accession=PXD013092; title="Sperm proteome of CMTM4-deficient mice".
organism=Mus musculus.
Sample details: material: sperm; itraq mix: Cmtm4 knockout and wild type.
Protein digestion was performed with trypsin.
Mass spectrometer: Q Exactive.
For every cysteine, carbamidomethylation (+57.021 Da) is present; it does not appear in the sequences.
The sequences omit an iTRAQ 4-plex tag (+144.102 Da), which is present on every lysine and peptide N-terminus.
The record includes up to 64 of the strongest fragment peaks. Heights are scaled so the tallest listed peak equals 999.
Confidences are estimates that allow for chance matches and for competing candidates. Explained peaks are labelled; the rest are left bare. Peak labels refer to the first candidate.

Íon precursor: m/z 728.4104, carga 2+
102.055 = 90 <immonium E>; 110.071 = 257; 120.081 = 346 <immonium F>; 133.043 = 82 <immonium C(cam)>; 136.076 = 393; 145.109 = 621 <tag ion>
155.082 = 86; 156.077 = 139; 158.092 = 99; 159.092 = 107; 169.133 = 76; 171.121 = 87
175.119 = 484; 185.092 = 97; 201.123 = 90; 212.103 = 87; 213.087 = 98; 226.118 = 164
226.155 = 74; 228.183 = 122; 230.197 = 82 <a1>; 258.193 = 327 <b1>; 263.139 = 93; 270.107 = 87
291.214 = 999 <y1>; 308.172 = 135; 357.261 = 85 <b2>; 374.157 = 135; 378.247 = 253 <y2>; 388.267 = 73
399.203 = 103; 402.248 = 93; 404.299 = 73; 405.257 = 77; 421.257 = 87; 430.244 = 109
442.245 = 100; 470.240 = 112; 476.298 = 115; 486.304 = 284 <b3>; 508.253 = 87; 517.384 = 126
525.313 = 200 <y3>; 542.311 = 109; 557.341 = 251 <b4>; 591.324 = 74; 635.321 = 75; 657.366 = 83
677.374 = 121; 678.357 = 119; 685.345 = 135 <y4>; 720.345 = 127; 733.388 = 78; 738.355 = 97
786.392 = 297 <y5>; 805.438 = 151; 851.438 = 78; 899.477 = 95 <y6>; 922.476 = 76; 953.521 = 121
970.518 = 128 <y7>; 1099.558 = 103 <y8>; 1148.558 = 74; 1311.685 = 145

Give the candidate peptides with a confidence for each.
  LVEAITCFSK	0.99

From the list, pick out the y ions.
y1, y2, y3, y4, y5, y6, y7 and y8.

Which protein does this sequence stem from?
Cilia- and flagella-associated protein 61 (Cfap61, Q8CEL2), residues 1111 to 1120.

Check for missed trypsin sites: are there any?
The peptide contains none.